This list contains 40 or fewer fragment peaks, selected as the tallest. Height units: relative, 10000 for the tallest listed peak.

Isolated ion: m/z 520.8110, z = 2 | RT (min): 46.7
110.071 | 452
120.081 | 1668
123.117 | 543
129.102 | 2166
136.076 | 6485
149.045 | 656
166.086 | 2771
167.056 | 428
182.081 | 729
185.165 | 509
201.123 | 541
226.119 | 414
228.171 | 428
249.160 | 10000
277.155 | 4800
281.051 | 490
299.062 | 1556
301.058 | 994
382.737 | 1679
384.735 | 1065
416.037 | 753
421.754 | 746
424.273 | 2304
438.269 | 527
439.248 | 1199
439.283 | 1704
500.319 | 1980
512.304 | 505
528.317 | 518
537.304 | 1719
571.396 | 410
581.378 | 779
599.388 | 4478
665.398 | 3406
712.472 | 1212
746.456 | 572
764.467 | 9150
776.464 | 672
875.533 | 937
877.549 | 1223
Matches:
1) YLVKKGSVF	0.99
Elemental formula: C51H81N11O12
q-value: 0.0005
Protein's organism: Homo sapiens
Peak identities: a2 = 249.160, y7 = 764.467, Imm-Y = 136.076, b2 = 277.155, y6 = 665.398, y1 = 166.086, y5 = 537.304, y8++ = 439.283, y7++ = 382.737, Imm-F = 120.081, y8 = 877.549, b8 = 875.533, b7 = 776.464, y7-H2O = 746.456, b8++ = 438.269, int(VK) = 228.171

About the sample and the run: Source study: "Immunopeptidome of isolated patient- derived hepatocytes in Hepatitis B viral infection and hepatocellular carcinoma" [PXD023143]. The biological source of the sample is Homo sapiens. Sample conditions: extract: HLA-I bound peptides (immunoprecipitation). Protease treatment was omitted before the peptides were measured. The mass spectrometer used was Orbitrap Fusion Lumos, with HCD as the fragmentation method.